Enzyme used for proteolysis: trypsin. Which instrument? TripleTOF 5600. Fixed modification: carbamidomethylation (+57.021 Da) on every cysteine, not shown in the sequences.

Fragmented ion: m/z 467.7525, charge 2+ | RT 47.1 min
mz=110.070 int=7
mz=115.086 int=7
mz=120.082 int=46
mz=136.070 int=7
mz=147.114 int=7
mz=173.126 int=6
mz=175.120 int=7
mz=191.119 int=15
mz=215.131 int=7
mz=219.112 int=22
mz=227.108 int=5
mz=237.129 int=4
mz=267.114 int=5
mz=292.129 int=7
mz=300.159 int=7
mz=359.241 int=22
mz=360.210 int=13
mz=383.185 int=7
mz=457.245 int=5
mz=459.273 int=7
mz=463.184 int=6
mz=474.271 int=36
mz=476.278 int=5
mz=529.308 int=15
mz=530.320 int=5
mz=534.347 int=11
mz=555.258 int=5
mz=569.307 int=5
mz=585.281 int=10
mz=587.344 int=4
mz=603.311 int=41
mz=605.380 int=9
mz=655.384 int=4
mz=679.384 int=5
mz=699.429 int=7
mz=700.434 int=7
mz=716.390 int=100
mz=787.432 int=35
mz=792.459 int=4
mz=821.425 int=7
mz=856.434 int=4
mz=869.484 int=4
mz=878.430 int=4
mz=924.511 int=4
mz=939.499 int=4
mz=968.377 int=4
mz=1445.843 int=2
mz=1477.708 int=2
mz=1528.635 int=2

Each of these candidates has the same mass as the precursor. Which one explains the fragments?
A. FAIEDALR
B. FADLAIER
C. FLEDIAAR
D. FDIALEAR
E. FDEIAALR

Answer: A

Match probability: 99%
Assignments: 175.120 y1 +R | 359.241 y3 +AL | 474.271 y4 +D | 603.311 y5 +E | 716.390 y6 +I | 787.432 y7 +A | 219.112 b2 +FA | 457.245 y4-NH3 | 191.119 a2 | 120.082 Imm-F